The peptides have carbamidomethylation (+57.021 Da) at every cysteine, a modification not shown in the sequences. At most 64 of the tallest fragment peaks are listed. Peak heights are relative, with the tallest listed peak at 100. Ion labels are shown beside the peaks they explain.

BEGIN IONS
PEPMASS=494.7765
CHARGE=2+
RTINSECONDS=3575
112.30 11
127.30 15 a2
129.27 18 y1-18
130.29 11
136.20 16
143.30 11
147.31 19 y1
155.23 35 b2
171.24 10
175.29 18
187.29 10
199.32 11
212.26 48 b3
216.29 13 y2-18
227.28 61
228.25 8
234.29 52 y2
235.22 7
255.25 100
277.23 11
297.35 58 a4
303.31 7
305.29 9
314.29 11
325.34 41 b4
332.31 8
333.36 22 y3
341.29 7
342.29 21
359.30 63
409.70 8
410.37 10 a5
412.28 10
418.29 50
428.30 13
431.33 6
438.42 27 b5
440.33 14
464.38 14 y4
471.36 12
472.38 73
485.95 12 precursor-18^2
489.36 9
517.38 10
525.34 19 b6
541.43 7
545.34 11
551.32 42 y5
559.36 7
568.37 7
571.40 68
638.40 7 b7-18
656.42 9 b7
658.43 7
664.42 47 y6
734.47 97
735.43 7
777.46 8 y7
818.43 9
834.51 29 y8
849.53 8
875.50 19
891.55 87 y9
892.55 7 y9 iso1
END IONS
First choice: PGGIISMVSK
Confidence: 99%
Chemical formula: C43H77N11O13S
Calculated monoisotopic mass: 987.5423 Da
Share of listed intensity explained: 43%
Backbone bonds with an ion: 9 of 9
Termini: one end was not made by the enzyme

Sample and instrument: Taxonomy: Salmonella phage SPN3US. Sample conditions: material: cells; medium: M9CA medium with glucose. Enzyme used for proteolysis: trypsin. Spectra were acquired on Orbitrap Fusion Lumos. Low-resolution MS/MS; allow 0.5 m/z on fragment masses.